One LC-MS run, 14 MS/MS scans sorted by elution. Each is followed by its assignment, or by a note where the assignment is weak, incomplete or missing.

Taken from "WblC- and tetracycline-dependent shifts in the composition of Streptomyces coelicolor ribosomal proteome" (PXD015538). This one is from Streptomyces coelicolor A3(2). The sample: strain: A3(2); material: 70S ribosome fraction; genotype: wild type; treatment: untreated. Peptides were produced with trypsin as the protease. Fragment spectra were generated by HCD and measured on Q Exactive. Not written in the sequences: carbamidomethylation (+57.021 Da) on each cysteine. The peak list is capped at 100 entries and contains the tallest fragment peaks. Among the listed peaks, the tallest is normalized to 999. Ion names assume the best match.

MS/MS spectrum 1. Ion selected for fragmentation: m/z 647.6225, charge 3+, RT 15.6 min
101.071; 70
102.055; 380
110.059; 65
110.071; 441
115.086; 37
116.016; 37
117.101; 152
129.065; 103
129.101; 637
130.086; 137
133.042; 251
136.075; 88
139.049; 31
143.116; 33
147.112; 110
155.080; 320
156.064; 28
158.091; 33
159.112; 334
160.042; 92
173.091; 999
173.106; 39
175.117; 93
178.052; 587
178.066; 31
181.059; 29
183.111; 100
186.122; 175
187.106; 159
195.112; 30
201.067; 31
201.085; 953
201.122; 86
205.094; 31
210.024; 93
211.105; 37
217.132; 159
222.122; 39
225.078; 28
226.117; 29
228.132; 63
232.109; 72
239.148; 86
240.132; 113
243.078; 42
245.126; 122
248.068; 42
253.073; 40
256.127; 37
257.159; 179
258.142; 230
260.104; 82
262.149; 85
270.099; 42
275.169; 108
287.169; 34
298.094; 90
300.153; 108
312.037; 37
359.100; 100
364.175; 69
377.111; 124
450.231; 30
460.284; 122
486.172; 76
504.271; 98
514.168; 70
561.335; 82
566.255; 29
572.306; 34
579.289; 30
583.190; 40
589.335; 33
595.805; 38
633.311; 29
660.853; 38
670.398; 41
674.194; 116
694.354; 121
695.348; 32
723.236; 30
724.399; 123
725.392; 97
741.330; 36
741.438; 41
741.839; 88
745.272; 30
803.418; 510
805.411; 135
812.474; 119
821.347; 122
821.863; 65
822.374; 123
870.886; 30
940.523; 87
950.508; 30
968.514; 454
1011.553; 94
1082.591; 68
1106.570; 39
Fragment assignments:
* 147.112 = y1
* 275.169 = y2
* 460.284 = y4
* 561.335 = y5
* 724.399 = y6
* 968.514 = y8
* 633.311 = y10 2+
* 741.330 = y12 2+
* 821.347 = y13 2+
* 870.886 = y14 2+
* 201.085 = b2
* 300.153 = b3
* 129.101 = y1-H2O
* 130.086 = y1-NH3
* 257.159 = y2-H2O
* 258.142 = y2-NH3
* 950.508 = y8-H2O
* 173.091 = a2
* 287.169 = int TGK
* 359.100 = int CSE-H2O
* 377.111 = int CSE
* 450.231 = int YTGK
* 514.168 = int SECH
* 566.255 = int PFYTG
* 694.354 = int PFYTGK
* 101.071 = immonium Q
* 102.055 = immonium E
* 110.071 = immonium H
* 133.042 = immonium C(cam)
* 136.075 = immonium Y
Leading candidate: AEVCSECHPFYTGKQK, near certain, 99%
Chemical formula: C83H125N23O27S2
Calculated monoisotopic mass: 1939.8557 Da
Matched intensity: 50%
From protein: Large ribosomal subunit protein bL31 (rpmE, Q9K4E5)
Precursor neutral mass: 1939.846 Da

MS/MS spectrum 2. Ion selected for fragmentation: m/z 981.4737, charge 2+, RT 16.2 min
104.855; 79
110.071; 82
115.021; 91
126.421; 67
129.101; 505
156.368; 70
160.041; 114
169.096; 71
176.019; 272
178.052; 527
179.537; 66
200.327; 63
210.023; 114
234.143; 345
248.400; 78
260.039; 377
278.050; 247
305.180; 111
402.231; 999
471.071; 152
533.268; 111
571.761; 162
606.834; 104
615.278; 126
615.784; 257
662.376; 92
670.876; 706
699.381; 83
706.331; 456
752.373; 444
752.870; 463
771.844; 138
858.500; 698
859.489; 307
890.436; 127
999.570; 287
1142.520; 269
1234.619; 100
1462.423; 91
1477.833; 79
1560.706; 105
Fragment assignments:
* 234.143 = y2
* 305.180 = y3
* 402.231 = y4
* 533.268 = y5
* 890.436 = b8
* 1142.520 = b10
* 571.761 = b10 2+
* 615.278 = b11 2+
* 1560.706 = b14
* 129.101 = y1-H2O
* 706.331 = b13-H2O 2+
* 771.844 = b14-H2O 2+
* 110.071 = immonium H
Leading candidate: LRNANSAYHDSVTMPASK, very likely, 90%
Chemical formula: C82H132N26O28S
Calculated monoisotopic mass: 1960.9425 Da
Matched intensity: 37%
From protein: Small ribosomal subunit protein uS8 (rpsH, P49399)
Precursor neutral mass: 1960.933 Da

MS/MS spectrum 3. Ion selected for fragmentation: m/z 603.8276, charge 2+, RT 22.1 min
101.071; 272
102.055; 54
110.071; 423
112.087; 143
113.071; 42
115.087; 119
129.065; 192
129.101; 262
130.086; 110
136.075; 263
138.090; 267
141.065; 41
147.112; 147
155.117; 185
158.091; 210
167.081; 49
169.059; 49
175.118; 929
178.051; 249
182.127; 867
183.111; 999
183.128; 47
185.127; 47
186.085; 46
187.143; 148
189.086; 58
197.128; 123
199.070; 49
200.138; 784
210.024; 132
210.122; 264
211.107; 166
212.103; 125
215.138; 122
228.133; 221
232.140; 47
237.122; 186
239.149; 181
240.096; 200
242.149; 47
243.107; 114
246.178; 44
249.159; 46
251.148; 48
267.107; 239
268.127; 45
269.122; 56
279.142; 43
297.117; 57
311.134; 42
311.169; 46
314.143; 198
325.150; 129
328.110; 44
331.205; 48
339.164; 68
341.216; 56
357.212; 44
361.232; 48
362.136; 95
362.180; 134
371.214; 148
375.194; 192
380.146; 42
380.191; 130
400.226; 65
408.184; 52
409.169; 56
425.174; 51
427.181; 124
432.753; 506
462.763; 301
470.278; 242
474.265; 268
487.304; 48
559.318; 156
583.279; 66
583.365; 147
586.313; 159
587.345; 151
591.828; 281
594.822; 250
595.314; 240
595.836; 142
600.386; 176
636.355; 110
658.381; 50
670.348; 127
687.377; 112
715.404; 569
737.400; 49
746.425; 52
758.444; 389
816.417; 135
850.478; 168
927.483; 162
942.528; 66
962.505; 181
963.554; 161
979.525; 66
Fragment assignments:
* 175.118 = y1
* 487.304 = y4
* 600.386 = y5
* 432.753 = y7 2+
* 979.525 = y8
* 228.133 = b2
* 158.091 = y1-NH3
* 371.214 = y3-NH3
* 470.278 = y4-NH3
* 583.365 = y5-NH3
* 746.425 = y6-NH3
* 962.505 = y8-NH3
* 210.122 = b2-H2O
* 211.107 = b2-NH3
* 325.150 = b3-H2O
* 427.181 = b4-NH3
* 101.071 = a1
* 200.138 = a2
* 594.822 = precursor-H2O 2+
* 595.314 = precursor-NH3 2+
* 112.087 = immonium R-NH3
* 136.075 = immonium Y
Leading candidate: QVDTYIVGRR, near certain, 98%
Chemical formula: C52H87N17O16
Calculated monoisotopic mass: 1205.6517 Da
Matched intensity: 33%
From protein: ATP synthase gamma chain (atpG, Q9K4D4)
Precursor neutral mass: 1205.641 Da

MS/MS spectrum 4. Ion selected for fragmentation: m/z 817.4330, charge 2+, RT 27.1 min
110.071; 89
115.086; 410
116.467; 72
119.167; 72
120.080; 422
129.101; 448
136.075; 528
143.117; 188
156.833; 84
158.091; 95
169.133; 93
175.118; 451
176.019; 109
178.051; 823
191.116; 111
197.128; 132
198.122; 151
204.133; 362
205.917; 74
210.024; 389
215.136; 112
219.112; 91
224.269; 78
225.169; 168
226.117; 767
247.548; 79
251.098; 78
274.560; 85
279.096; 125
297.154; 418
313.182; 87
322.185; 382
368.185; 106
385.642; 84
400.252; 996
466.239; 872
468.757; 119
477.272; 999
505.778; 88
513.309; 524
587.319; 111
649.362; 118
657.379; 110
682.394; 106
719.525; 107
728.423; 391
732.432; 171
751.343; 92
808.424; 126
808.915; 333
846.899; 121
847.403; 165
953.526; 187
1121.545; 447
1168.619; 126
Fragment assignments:
* 175.118 = y1
* 466.239 = y4
* 1121.545 = y10
* 513.309 = b4
* 1168.619 = b10
* 158.091 = y1-NH3
* 808.424 = precursor-H2O 2+
* 808.915 = precursor-NH3 2+
* 136.075 = immonium Y
Leading candidate: RLKDGIQLEDGYAR, toss-up, 60%
Precursor neutral mass: 1632.851 Da

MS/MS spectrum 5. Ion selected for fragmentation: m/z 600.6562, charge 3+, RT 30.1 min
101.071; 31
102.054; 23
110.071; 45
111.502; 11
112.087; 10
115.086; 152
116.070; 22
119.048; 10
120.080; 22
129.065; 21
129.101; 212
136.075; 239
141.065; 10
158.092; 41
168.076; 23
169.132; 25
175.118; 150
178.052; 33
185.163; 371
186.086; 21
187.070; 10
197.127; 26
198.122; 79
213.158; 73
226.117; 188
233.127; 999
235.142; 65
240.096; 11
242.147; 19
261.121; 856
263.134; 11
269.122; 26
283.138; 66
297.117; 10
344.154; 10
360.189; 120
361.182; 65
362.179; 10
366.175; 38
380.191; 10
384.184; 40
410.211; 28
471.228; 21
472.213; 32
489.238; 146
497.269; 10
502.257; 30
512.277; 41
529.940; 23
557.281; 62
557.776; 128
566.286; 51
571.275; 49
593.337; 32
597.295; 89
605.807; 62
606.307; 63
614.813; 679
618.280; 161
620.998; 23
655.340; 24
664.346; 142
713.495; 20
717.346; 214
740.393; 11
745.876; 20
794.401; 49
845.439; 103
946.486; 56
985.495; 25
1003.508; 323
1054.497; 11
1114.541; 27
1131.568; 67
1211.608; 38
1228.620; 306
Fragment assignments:
* 175.118 = y1
* 361.182 = y3
* 489.238 = y4
* 618.280 = y5
* 717.346 = y6
* 845.439 = y7
* 946.486 = y8
* 1003.508 = y9
* 502.257 = y9 2+
* 1131.568 = y10
* 566.286 = y10 2+
* 1228.620 = y11
* 614.813 = y11 2+
* 664.346 = y12 2+
* 745.876 = y13 2+
* 794.401 = y14 2+
* 529.940 = y14 3+
* 213.158 = b2
* 158.092 = y1-NH3
* 344.154 = y3-NH3
* 471.228 = y4-H2O
* 472.213 = y4-NH3
* 985.495 = y9-H2O
* 1114.541 = y10-NH3
* 557.281 = y10-H2O 2+
* 557.776 = y10-NH3 2+
* 605.807 = y11-H2O 2+
* 655.340 = y12-H2O 2+
* 740.393 = b14-NH3 2+
* 185.163 = a2
* 169.132 = int VP-CO
* 186.086 = int QG
* 187.070 = int GE
* 197.127 = int VP
* 198.122 = int PQ-CO
* 226.117 = int PQ
* 233.127 = int PY-CO
* 261.121 = int PY
* 283.138 = int PQG
* 360.189 = int VPY
* 384.184 = int PQGT
* 512.277 = int PQGTK
* 101.071 = immonium Q
* 102.054 = immonium E
* 112.087 = immonium R-NH3
* 136.075 = immonium Y
* 606.307 = y11-H2O 2+ isotope
Leading candidate: IVPYVPQGTKVEQGER, near certain, 99%
Chemical formula: C80H130N22O25
Calculated monoisotopic mass: 1798.9577 Da
Matched intensity: 86%
From protein: Phosphatidylserine decarboxylase proenzyme (psd, Q9ZBK6)
Precursor neutral mass: 1798.947 Da

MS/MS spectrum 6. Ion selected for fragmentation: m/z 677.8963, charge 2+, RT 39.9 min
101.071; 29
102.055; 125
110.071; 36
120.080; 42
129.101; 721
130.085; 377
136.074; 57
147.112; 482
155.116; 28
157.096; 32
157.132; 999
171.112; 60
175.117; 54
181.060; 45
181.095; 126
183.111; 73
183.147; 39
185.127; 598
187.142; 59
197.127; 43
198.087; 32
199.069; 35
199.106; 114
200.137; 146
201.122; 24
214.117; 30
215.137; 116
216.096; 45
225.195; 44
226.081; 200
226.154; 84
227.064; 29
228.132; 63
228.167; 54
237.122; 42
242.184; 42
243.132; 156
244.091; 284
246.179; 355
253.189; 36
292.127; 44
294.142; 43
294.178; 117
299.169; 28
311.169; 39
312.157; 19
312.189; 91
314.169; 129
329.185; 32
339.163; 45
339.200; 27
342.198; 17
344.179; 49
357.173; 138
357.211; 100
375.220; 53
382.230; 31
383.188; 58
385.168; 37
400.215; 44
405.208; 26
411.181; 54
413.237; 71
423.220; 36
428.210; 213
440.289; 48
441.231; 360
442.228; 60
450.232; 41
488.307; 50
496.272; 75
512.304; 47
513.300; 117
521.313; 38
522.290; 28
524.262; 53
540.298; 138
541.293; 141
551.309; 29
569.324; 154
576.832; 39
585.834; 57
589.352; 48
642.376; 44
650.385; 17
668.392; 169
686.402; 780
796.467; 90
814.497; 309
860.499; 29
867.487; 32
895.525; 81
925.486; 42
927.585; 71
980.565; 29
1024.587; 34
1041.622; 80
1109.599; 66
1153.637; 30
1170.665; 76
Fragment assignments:
* 147.112 = y1
* 246.179 = y2
* 375.220 = y3
* 488.307 = y4
* 589.352 = y5
* 686.402 = y6
* 814.497 = y7
* 927.585 = y8
* 1041.622 = y9
* 521.313 = y9 2+
* 1170.665 = y10
* 585.834 = y10 2+
* 642.376 = y11 2+
* 185.127 = b2
* 314.169 = b3
* 428.210 = b4
* 541.293 = b5
* 867.487 = b8
* 980.565 = b9
* 1109.599 = b10
* 129.101 = y1-H2O
* 130.085 = y1-NH3
* 228.167 = y2-H2O
* 357.211 = y3-H2O
* 668.392 = y6-H2O
* 1024.587 = y9-NH3
* 512.304 = y9-H2O 2+
* 1153.637 = y10-NH3
* 576.832 = y10-H2O 2+
* 411.181 = b4-NH3
* 524.262 = b5-NH3
* 157.132 = a2
* 400.215 = a4
* 513.300 = a5
* 171.112 = int PT-CO
* 181.095 = int PT-H2O
* 187.142 = int TL-CO
* 197.127 = int TL-H2O
* 199.106 = int PT
* 200.137 = int NI-CO
* 215.137 = int TL
* 216.096 = int EN-CO
* 226.081 = int EN-H2O
* 226.154 = int KP
* 228.132 = int NI
* 242.184 = int IK
* 243.132 = int LE
* 244.091 = int EN
* 294.178 = int PTL-H2O
* 312.189 = int PTL
* 339.163 = int LEN-H2O
* 342.198 = int LEV
* 344.179 = int TLE
* 357.173 = int LEN
* 441.231 = int PTLE
* 540.298 = int PTLEV
* 102.055 = immonium E
Leading candidate: ALENIKPTLEVK, near certain, 99%
Chemical formula: C61H107N15O19
Calculated monoisotopic mass: 1353.7868 Da
Matched intensity: 83%
From protein: Small ribosomal subunit protein uS7 (rspG, Q9L0K4)
Precursor neutral mass: 1353.778 Da

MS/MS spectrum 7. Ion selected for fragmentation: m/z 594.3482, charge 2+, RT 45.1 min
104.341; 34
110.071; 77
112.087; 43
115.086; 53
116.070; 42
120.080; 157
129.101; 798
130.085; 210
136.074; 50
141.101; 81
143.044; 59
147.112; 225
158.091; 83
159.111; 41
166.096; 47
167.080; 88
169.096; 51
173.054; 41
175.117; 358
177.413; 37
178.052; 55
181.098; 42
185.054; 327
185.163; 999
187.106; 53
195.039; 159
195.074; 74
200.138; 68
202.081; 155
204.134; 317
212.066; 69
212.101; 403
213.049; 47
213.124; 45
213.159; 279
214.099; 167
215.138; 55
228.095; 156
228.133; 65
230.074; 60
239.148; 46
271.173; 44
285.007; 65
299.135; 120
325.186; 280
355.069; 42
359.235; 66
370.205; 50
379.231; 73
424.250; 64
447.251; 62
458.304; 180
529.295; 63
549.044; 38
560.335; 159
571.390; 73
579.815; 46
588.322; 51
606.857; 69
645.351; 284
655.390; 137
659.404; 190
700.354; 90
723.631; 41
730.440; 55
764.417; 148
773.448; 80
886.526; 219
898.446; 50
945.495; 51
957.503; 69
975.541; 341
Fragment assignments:
* 147.112 = y1
* 447.251 = y4
* 560.335 = y5
* 659.404 = y6
* 730.440 = y7
* 975.541 = y10
* 213.159 = b2
* 529.295 = b6
* 129.101 = y1-H2O
* 130.085 = y1-NH3
* 185.163 = a2
Leading candidate: LVSGTAVLNSVK, near certain, 99%
Chemical formula: C52H94N14O17
Calculated monoisotopic mass: 1186.6921 Da
Matched intensity: 36%
From protein: Elongation factor G 1 (fusA, P40173)
Precursor neutral mass: 1186.682 Da

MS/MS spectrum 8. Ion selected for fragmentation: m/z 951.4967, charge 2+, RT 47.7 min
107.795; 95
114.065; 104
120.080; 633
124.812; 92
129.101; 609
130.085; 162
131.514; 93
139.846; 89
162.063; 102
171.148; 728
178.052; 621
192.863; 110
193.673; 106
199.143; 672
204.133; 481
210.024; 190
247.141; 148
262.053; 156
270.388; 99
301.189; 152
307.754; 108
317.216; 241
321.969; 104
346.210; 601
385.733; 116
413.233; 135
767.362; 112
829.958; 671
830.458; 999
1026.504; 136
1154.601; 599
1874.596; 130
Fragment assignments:
* 204.133 = y2
* 317.216 = y3
* 1154.601 = y11
* 199.143 = b2
* 346.210 = b3
* 129.101 = y1-H2O
* 130.085 = y1-NH3
* 171.148 = a2
* 247.141 = int VF
* 120.080 = immonium F
Leading candidate: VVFVSTDPERDTPAALGK, very likely, 90%
Chemical formula: C84H136N22O28
Calculated monoisotopic mass: 1900.9894 Da
Matched intensity: 52%
From protein: Secreted protein (SCO3966, Q93J40)
Precursor neutral mass: 1900.979 Da

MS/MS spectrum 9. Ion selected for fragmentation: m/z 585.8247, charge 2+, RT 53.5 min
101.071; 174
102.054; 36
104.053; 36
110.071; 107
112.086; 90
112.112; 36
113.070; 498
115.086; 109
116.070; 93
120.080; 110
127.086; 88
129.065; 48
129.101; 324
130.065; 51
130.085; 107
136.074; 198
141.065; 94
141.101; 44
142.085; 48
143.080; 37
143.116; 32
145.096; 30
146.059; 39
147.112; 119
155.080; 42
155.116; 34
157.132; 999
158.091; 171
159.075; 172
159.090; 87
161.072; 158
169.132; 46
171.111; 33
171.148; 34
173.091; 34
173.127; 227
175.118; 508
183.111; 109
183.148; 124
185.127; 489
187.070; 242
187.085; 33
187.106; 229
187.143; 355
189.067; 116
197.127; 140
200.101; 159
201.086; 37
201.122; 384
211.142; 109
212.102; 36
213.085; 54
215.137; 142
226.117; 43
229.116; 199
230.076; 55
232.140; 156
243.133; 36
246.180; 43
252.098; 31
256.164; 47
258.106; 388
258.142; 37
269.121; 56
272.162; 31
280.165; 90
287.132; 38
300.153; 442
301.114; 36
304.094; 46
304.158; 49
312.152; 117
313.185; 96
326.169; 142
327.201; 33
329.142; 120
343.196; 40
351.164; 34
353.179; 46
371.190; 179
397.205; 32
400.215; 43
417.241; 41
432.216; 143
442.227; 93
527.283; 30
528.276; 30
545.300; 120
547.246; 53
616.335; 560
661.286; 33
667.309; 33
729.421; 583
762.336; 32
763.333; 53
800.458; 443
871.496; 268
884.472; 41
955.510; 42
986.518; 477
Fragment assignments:
* 175.118 = y1
* 304.158 = y2
* 417.241 = y3
* 545.300 = y4
* 616.335 = y5
* 729.421 = y6
* 800.458 = y7
* 871.496 = y8
* 986.518 = y9
* 185.127 = b2
* 300.153 = b3
* 371.190 = b4
* 442.227 = b5
* 158.091 = y1-NH3
* 287.132 = y2-NH3
* 400.215 = y3-NH3
* 528.276 = y4-NH3
* 353.179 = b4-H2O
* 157.132 = a2
* 343.196 = a4
* 115.086 = int AA-CO
* 143.080 = int AA
* 159.075 = int DA-CO
* 187.070 = int DA
* 200.101 = int AQ
* 201.122 = int LD-CO
* 215.137 = int IE-CO
* 229.116 = int LD
* 243.133 = int IE
* 256.164 = int AAL
* 258.106 = int DAA
* 313.185 = int LAQ
* 327.201 = int AALA
* 101.071 = immonium Q
* 102.054 = immonium E
* 112.086 = immonium R-NH3
Leading candidate: ALDAALAQIER, near certain, 99%
Chemical formula: C50H87N15O17
Calculated monoisotopic mass: 1169.6404 Da
Matched intensity: 58%
From protein: Protein RecA (recA, O50487)
Precursor neutral mass: 1169.635 Da

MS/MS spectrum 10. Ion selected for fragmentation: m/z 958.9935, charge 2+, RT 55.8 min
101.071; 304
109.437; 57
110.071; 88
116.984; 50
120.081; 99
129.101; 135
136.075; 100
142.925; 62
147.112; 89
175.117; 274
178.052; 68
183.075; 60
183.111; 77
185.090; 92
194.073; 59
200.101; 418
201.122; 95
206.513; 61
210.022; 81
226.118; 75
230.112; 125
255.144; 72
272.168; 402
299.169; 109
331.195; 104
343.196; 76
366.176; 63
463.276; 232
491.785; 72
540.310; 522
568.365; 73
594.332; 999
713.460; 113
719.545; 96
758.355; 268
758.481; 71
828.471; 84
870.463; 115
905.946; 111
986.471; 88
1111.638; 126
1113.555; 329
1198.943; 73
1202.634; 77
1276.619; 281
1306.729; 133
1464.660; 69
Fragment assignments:
* 175.117 = y1
* 272.168 = y2
* 594.332 = y5
* 870.463 = y7
* 1113.555 = y10
* 1276.619 = y11
* 200.101 = b2
* 299.169 = b3
* 255.144 = y2-NH3
* 183.075 = b2-NH3
* 183.111 = int VT-H2O
* 201.122 = int VT
* 226.118 = int PQ
* 230.112 = int TQ
* 343.196 = int TQL
* 101.071 = immonium Q
* 136.075 = immonium Y
Leading candidate: AQVTQLYGADYLPPQPR, very likely, 90%
Chemical formula: C87H133N23O26
Calculated monoisotopic mass: 1915.9792 Da
Matched intensity: 54%
From protein: DNA topoisomerase 1 (topA, Q9X909)
Precursor neutral mass: 1915.972 Da

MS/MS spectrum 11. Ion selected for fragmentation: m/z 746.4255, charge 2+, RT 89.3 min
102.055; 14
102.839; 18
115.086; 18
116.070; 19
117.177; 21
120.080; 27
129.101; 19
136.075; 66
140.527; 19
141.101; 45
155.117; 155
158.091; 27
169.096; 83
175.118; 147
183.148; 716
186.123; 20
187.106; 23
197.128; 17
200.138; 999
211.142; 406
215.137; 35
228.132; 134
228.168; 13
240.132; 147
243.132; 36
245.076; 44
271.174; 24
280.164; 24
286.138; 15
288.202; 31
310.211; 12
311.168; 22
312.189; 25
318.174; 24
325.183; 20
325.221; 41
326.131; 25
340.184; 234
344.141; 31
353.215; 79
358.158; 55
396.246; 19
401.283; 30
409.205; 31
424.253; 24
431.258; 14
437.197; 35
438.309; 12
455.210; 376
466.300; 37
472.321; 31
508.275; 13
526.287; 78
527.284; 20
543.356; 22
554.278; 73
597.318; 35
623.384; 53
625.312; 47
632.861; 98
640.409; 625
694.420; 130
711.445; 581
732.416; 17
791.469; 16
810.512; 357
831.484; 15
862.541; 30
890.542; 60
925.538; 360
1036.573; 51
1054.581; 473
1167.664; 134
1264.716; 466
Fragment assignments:
* 175.118 = y1
* 288.202 = y2
* 711.445 = y7
* 810.512 = y8
* 1167.664 = y11
* 1264.716 = y12
* 632.861 = y12 2+
* 228.132 = b3
* 325.183 = b4
* 158.091 = y1-NH3
* 271.174 = y2-NH3
* 694.420 = y7-NH3
* 200.138 = a3
* 240.132 = int APA
* 311.168 = int APAA
* 353.215 = int LAPA
* 358.158 = int EVE
* 455.210 = int PEVE
* 554.278 = int PEVEV
* 102.055 = immonium E
Leading candidate: GLGPEVEVLAPAALR, toss-up, 60%; or GLGPEVEVALPAALR, long shot, 30%
Precursor neutral mass: 1490.836 Da

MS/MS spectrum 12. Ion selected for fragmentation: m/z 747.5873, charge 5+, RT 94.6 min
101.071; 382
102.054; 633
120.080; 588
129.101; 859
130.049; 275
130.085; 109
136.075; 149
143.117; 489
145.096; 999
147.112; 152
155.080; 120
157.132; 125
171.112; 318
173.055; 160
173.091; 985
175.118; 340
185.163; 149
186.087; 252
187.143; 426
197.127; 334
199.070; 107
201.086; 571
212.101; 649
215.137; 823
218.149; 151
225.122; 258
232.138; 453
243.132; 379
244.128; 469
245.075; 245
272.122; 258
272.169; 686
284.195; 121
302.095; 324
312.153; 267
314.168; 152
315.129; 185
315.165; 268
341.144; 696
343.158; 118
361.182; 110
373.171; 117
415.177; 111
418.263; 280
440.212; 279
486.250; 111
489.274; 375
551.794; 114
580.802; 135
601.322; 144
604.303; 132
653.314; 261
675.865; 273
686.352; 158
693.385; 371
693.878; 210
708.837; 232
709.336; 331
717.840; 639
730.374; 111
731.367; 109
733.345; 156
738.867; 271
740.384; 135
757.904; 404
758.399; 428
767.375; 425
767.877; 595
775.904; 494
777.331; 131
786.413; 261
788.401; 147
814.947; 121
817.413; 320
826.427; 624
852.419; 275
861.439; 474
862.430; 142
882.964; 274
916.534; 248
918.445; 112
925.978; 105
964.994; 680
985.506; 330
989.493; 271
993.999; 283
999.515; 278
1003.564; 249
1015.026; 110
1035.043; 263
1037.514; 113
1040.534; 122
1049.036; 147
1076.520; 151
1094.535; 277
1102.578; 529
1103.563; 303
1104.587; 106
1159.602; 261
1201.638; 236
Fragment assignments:
* 147.112 = y1
* 218.149 = y2
* 418.263 = y4
* 916.534 = y9
* 1003.564 = y10
* 675.865 = y13 2+
* 740.384 = y14 2+
* 775.904 = y15 2+
* 826.427 = y16 2+
* 882.964 = y17 2+
* 862.430 = y24 3+
* 985.506 = b18 2+
* 129.101 = y1-H2O
* 130.085 = y1-NH3
* 731.367 = y14-H2O 2+
* 767.375 = y15-NH3 2+
* 817.413 = y16-H2O 2+
* 101.071 = immonium Q
* 102.054 = immonium E
* 120.080 = immonium F
* 136.075 = immonium Y
* 767.877 = y15-NH3 2+ isotope
Leading candidate: HLVEIRTAAASEYTLGQEITAEAFESGVKVDVTAK, very likely, 90%
Chemical formula: C164H265N43O56
Calculated monoisotopic mass: 3732.9210 Da
Matched intensity: 25%
From protein: Large ribosomal subunit protein uL3 (rplC, Q9L0E0)
Precursor neutral mass: 3732.900 Da

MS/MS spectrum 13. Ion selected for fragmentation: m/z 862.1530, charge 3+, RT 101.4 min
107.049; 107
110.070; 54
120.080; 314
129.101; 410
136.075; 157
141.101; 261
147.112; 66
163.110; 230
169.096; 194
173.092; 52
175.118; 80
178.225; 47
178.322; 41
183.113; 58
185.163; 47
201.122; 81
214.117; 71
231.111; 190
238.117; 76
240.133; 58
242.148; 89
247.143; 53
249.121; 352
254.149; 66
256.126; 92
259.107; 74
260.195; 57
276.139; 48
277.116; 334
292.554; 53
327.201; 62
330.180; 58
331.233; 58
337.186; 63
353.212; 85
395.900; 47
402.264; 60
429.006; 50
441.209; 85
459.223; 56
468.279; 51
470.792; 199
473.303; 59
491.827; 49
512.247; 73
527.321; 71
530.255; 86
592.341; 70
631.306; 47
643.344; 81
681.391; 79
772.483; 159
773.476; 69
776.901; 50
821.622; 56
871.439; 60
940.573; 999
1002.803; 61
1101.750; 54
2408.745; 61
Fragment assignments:
* 147.112 = y1
* 260.195 = y2
* 331.233 = y3
* 402.264 = y4
* 473.303 = y5
* 772.483 = y8
* 940.573 = y10
* 470.792 = y10 2+
* 277.116 = b2
* 129.101 = y1-H2O
* 259.107 = b2-H2O
* 459.223 = b4-H2O
* 530.255 = b5-H2O
* 643.344 = b6-H2O
* 249.121 = a2
* 141.101 = int PA-CO
* 169.096 = int PA
* 173.092 = int TA
* 183.113 = int VT-H2O
* 201.122 = int VT
* 214.117 = int AAA
* 238.117 = int PAS-H2O
* 242.148 = int LQ
* 247.143 = int FV
* 256.126 = int PAS
* 327.201 = int LAAA
* 468.279 = int PASVL
* 120.080 = immonium F
Leading candidate: EFVTALQLDTKLDGIPASVLAAALK, very likely, 90%
Chemical formula: C118H198N28O36
Calculated monoisotopic mass: 2583.4524 Da
Matched intensity: 66%
From protein: Polyribonucleotide nucleotidyltransferase (pnp, Q8CJQ6)
Precursor neutral mass: 2583.437 Da

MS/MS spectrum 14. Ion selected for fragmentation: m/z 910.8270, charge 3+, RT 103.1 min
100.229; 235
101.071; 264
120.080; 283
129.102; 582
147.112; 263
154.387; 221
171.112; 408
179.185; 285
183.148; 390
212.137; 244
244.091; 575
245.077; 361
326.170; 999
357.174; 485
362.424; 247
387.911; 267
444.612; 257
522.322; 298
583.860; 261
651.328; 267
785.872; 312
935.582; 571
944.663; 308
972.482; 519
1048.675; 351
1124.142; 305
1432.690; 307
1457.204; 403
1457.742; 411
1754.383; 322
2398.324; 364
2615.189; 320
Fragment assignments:
* 147.112 = y1
* 522.322 = y4
* 935.582 = y8
* 1048.675 = y9
* 171.112 = b2
* 357.174 = b4
* 129.102 = y1-H2O
* 244.091 = int GAD
* 326.170 = int PLD
Leading candidate: LGADEPLDAGVLTTDDVIATIKYLVK, toss-up, 60%
Precursor neutral mass: 2729.459 Da